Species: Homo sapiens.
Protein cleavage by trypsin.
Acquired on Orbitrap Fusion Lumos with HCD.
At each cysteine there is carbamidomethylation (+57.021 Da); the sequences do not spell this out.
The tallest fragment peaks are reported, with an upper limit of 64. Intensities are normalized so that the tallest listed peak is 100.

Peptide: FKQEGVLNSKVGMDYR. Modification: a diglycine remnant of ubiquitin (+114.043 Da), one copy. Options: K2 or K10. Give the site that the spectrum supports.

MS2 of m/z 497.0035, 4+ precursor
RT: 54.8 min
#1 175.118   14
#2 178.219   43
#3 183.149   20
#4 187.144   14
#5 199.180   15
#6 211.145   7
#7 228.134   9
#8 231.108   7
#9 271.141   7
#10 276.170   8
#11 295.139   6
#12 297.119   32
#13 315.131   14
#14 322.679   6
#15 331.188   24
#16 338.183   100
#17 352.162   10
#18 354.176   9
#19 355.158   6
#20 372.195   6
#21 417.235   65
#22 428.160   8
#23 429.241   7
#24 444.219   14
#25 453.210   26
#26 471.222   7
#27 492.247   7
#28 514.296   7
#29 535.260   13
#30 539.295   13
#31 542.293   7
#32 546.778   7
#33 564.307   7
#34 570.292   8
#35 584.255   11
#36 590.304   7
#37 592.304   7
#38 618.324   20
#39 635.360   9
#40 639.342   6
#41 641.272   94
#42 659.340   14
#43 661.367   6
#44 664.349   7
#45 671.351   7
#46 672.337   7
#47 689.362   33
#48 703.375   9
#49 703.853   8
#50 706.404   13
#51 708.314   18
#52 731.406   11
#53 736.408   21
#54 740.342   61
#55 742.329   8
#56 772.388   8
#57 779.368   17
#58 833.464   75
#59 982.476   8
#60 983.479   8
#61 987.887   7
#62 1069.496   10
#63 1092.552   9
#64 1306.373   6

Checked against b2 at 276.170, b6 at 689.362 and y7 at 982.476: K10 fits, no fit for K2. The site is K10, that is, FKQEGVLNSK(+114.04)VGMDYR.

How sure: 99%
Fragment ions: 175.118 y1, 276.170 b2, 297.119 internal-QEG-H2O, 315.131 internal-QEG, 338.183 y2, 444.219 internal-NSK(+114.04), 453.210 y3, 535.260 y8++, 584.255 y4, 641.272 y5, 661.367 a6, 664.349 b11-NH3++, 671.351 b6-H2O, 672.337 b6-NH3, 689.362 b6, 740.342 y6, 982.476 y7, 983.479 y7 isotope, 1069.496 y8